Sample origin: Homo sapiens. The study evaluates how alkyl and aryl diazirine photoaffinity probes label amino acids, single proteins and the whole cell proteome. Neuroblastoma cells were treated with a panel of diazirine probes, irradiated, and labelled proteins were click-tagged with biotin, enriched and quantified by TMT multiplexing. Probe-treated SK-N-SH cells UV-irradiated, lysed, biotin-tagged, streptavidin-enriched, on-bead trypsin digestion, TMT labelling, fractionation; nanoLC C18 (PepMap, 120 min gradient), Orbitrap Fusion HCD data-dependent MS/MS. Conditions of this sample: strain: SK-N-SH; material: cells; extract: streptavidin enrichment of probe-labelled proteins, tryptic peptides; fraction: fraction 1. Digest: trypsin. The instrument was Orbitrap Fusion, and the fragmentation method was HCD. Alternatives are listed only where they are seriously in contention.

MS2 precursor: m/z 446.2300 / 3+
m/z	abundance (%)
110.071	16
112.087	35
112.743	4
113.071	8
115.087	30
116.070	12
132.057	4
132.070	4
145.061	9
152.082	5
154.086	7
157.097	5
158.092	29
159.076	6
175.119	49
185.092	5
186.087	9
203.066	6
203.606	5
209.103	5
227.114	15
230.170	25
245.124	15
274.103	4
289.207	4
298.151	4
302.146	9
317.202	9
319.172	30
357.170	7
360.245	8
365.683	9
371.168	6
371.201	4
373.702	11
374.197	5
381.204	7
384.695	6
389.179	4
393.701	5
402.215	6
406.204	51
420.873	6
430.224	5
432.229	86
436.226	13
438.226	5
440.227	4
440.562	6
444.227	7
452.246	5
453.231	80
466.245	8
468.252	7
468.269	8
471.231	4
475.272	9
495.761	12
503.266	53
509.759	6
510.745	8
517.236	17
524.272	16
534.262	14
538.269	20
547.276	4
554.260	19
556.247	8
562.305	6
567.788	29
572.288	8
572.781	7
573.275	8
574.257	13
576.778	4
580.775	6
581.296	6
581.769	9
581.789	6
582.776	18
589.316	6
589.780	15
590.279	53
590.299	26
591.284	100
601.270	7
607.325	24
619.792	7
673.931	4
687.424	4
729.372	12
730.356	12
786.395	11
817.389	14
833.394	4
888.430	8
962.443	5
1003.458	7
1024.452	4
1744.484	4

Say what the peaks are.
- immonium R-NH3, 112.09
- int. SG, 145.06
- y1-NH3, 158.09
- int. AS, 159.08
- y1, 175.12
- int. GQ, 186.09
- y4++, 203.61
- intact tag, 230.17
- y2-NH3, 245.12
- int. DAS, 274.10
- a1, 289.21
- y3-NH3, 302.15
- b1, 317.20
- y3, 319.17
- y7-NH3++, 365.68
- b5++, 373.70
- y7++, 374.20
- y4-NH3, 389.18
- b6-NH3++, 393.70
- b6++, 402.22
- y4, 406.20
- b2, 432.23
- p-H2O+++, 440.23
- p-H2O+++ M+1, 440.56
- y9-H2O++, 444.23
- y9++, 453.23
- b7++, 466.25
- a3, 475.27
- b3, 503.27
- b8++, 509.76
- y10++, 510.75
- y5-NH3, 517.24
- y5, 534.26
- b9++, 538.27
- a4, 562.31
- b4-H2O, 572.29
- b10-H2O++, 572.78
- y6-H2O, 573.28
- y6-NH3, 574.26
- b10++, 581.79
- b4, 590.30
- y6, 591.28
- b5-NH3, 729.37
- y7-NH3, 730.36
- b6-NH3, 786.40
- y8-NH3, 817.39
- y9-NH3, 888.43
- y10-NH3, 1003.46

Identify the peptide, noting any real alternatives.
[+229.1629]-SDASRGQSGSR (99%)

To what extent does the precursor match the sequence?
The error is -0.9 ppm relative to the theoretical m/z of 446.2304.

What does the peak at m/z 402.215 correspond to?
The signal at m/z 402.215 is annotated b6++: the first 6 residues (SDASRG), charge 2+.

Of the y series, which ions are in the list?
y1, y3, y4, y5, y6, y7, y9 and y10.